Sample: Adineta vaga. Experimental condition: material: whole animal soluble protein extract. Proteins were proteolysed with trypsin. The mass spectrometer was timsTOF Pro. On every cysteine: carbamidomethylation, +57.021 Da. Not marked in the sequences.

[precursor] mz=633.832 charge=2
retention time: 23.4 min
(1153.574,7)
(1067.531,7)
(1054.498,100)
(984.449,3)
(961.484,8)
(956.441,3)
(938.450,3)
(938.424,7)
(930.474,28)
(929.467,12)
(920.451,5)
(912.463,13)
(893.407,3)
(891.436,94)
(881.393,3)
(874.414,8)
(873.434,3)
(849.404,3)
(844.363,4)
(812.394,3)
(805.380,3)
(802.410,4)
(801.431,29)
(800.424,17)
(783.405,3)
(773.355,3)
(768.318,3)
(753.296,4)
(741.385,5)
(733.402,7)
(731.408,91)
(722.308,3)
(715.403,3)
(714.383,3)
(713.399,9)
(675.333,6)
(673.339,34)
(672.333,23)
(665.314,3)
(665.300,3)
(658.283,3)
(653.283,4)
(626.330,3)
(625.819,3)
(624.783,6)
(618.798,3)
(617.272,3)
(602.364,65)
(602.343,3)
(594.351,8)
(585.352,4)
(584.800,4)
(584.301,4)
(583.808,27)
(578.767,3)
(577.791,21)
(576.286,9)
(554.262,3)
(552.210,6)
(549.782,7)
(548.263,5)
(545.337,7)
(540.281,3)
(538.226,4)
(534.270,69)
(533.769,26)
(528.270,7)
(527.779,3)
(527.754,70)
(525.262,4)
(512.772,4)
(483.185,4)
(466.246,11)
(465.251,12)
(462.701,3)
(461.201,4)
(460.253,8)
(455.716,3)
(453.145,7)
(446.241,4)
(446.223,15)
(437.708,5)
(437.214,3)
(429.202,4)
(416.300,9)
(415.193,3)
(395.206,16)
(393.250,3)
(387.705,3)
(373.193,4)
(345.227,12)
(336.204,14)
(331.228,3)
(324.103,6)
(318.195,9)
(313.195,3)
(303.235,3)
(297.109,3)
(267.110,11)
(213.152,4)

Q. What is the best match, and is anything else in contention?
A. LVYCEGELKR, probability 0.99

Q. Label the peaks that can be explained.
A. {"1054.498": "y8", "891.436": "y7", "731.408": "y6", "527.754": "y8++", "602.364": "y5", "446.223": "y7++", "713.399": "y6-H2O", "416.300": "y3", "874.414": "y7-NH3", "1153.574": "y9", "545.337": "y4", "453.145": "int YCE", "552.210": "int VYCE", "324.103": "int YC", "437.708": "y7-NH3++", "429.202": "int EGEL", "665.300": "b5", "714.383": "y6-NH3", "873.434": "y7-H2O", "437.214": "y7-H2O++"}

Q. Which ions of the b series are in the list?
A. b5.

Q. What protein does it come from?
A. Prefoldin subunit 6 (EDS130_LOCUS5763, A0A815XY98, Adineta ricciae), residues 80 to 89 (other genes whose proteins hold it: 2).